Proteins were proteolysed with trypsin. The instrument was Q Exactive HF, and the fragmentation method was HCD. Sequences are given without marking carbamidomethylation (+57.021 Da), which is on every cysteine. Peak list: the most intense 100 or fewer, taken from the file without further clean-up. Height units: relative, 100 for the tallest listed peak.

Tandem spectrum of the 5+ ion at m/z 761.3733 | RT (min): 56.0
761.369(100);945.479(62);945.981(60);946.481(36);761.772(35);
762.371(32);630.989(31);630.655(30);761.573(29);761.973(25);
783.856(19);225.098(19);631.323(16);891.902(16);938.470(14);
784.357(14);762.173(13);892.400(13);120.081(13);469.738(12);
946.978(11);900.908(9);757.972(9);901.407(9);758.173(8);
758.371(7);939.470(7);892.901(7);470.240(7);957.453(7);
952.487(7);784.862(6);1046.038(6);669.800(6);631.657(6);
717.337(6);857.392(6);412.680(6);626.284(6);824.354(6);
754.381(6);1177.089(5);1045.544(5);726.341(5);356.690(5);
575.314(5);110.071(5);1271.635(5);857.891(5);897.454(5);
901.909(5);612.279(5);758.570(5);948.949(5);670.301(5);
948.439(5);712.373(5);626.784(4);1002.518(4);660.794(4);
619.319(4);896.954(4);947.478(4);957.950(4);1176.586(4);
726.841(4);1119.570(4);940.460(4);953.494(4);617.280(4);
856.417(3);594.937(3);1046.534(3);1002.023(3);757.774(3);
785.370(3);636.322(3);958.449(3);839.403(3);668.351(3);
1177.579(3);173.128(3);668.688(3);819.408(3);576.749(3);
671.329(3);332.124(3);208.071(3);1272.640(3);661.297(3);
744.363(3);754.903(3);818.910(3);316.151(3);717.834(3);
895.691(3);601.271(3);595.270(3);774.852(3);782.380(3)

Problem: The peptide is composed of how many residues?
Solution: 36 residues in total.

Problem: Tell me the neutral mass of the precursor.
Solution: 3801.830 Da, obtained as 5 × (m/z − 1.00728).

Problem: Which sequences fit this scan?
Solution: SHSDGKPN(+0.98)GPSSVSLDFSLPGVEHVYGIPEHADTLR 98%

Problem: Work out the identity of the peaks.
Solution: H immonium = 110.071 | F immonium = 120.081 | b2 = 225.098 | internal SLD = 316.151 | y6++ = 356.690 | b8++ = 412.680 | y8++ = 469.738 | y8++ isotope = 470.240 | y5 = 575.314 | b12++ = 576.749 | b6 = 612.279 | b13-H2O++ = 617.280 | internal PGVEHV = 619.319 | b13++ = 626.284 | b13++ isotope = 626.784 | y17+++ = 630.655 | y17+++ isotope = 630.989 | y17+++ 2nd isotope = 631.323 | y17+++ 3rd isotope = 631.657 | y11++ = 636.322 | b14-H2O++ = 660.794 | b14-H2O++ isotope = 661.297 | y18+++ = 668.351 | y18+++ isotope = 668.688 | b14++ = 669.800 | b14++ isotope = 670.301 | y6 = 712.373 | b15-H2O++ = 717.337 | b15-H2O++ isotope = 717.834 | b15++ = 726.341 | b15++ isotope = 726.841 | y13++ = 754.381 | parent-H2O^5 = 757.774 | parent-NH3^5 = 757.972 | parent-NH3^5 isotope = 758.173 | parent-NH3^5 2nd isotope = 758.371 | parent-NH3^5 3rd isotope = 758.570 | parent^5 = 761.369 | parent^5 isotope = 761.573 | parent^5 2nd isotope = 761.772 | parent^5 3rd isotope = 761.973 | b16-H2O++ = 774.852 | b16++ = 783.856 | b16++ isotope = 784.357 | b16++ 2nd isotope = 784.862 | y14++ = 818.910 | y14++ isotope = 819.408 | b8 = 824.354 | b17++ = 857.392 | b17++ isotope = 857.891 | b18-H2O++ = 891.902 | b18-H2O++ isotope = 892.400 | b18-H2O++ 2nd isotope = 892.901 | y16++ = 896.954 | y16++ isotope = 897.454 | b18++ = 900.908 | b18++ isotope = 901.407 | b18++ 2nd isotope = 901.909 | y8 = 938.470 | y8 isotope = 939.470 | y17++ = 945.479 | y17++ isotope = 945.981 | y17++ 2nd isotope = 946.481 | y17++ 3rd isotope = 946.978 | b19-H2O++ = 948.439 | b19-H2O++ isotope = 948.949 | b19++ = 957.453 | b19++ isotope = 957.950 | b19++ 2nd isotope = 958.449 | y18++ = 1002.023 | y18++ isotope = 1002.518 | y19++ = 1045.544 | y19++ isotope = 1046.038 | y19++ 2nd isotope = 1046.534 | y21++ = 1176.586 | y21++ isotope = 1177.089 | y11 = 1271.635 | y11 isotope = 1272.640

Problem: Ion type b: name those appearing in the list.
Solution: b2, b6, b8, b12, b13, b14, b15, b16, b17, b18 and b19.

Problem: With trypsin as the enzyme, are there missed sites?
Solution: None present.

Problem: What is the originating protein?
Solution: Neutral alpha-glucosidase AB (ganabb, A0A8D3DHY8), residues 257 to 292 (other genes whose proteins hold it: 2).

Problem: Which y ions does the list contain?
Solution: y5, y6, y8, y11, y13, y14, y16, y17, y18, y19 and y21.